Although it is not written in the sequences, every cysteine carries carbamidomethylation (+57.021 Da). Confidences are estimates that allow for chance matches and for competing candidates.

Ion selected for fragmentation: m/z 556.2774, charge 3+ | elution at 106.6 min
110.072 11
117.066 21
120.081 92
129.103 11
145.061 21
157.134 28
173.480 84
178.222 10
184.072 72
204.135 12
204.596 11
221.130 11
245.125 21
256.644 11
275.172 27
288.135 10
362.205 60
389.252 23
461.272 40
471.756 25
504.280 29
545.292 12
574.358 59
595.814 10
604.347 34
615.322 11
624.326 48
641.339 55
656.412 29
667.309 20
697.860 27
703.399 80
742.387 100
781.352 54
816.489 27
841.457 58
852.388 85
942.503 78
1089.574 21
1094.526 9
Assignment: GSGAFGTFTVTHDITR
Probability correct: 0.99
Intensity explained: 49%; Bond coverage: 11 of 15; Source protein: Catalase (katA, Q72WJ8); Location: 57-72; Taxon: Nitratidesulfovibrio vulgaris; Neutral mass: 1665.810 Da
Annotated peaks: 110.07 Imm-H | 117.07 a2 | 120.08 Imm-F | 145.06 b2 | 184.07 b3-H2O | 389.25 y3 | 471.76 y8^2+ | 504.28 y4 | 545.29 y9^2+ | 595.81 y10^2+ | 615.32 y11-H2O^2+ | 624.33 y11^2+ | 641.34 y5 | 697.86 y12^2+ | 742.39 y6 | 841.46 y7 | 942.50 y8 | 1089.57 y9
Probable co-eluting peptide: VHDSLDNALELVSAGK (3+, m/z 556.63): 204.14 y2 | 275.17 y3 | 362.21 y4 | 461.27 y5 | 574.36 y6 | 667.31 b6 | 703.40 y7 | 781.35 b7 | 816.49 y8 | 852.39 b8

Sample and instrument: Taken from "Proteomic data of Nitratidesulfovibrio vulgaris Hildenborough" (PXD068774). Sample: Nitratidesulfovibrio vulgaris str. Hildenborough. Proteolysis: trypsin. Fragmentation was carried out by HCD, with Orbitrap Fusion as the instrument.